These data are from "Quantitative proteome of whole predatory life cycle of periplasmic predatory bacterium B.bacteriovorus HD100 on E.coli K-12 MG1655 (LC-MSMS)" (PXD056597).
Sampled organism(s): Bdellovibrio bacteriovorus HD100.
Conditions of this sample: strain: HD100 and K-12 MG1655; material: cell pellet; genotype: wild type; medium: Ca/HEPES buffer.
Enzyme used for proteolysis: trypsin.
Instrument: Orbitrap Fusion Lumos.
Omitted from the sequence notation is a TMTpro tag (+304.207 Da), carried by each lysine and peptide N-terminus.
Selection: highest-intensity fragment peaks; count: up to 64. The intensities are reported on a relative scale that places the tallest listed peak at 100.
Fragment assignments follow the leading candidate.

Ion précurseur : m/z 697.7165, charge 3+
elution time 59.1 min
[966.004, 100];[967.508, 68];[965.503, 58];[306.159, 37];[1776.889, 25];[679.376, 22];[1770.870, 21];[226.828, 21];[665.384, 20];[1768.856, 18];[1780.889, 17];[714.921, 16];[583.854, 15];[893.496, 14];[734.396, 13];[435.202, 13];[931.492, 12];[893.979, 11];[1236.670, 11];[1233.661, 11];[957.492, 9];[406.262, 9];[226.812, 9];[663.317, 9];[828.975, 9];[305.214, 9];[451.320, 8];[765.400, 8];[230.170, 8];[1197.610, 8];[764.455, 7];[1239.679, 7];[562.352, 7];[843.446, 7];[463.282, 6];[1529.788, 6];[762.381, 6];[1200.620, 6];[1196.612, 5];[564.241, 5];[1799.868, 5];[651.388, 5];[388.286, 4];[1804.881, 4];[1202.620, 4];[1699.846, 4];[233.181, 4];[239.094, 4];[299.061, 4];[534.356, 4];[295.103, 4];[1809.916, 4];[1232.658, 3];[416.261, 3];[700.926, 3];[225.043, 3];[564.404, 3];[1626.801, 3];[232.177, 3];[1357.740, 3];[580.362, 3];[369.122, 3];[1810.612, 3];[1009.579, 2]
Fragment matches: 306.159 (y2) | 679.376 (y8 2+) | 665.384 (b7 2+) | 714.921 (b8 2+) | 583.854 (b6 2+) | 893.496 (b11 2+) | 734.396 (b5) | 435.202 (y3) | 406.262 (b1) | 663.317 (y5) | 828.975 (b10 2+) | 305.214 (intact tag) | 765.400 (y10 2+) | 764.455 (b9 2+) | 562.352 (b3) | 843.446 (y12 2+) | 463.282 (b2) | 1529.788 (y10) | 762.381 (y6) | 564.241 (y4) | 534.356 (a3) | 1357.740 (y8)
Candidate peptides:
- TGVGDKYVVEEMR: near certain, 99%
Modifications: only the fixed ones
Molecular formula: C79[13C]14H153N19[15N]4O28S
Monoisotopic mass: 2090.1327 Da
Explained intensity: 32%
Cleavages seen: 10 of 12
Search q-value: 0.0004
Protein match: Phosphoglucosamine mutase (glmM, Q6MLS4)
Species: Bdellovibrio bacteriovorus
Neutral mass: 2090.128 Da
Order not fixed by the main ion series: G4-D5, M12-R13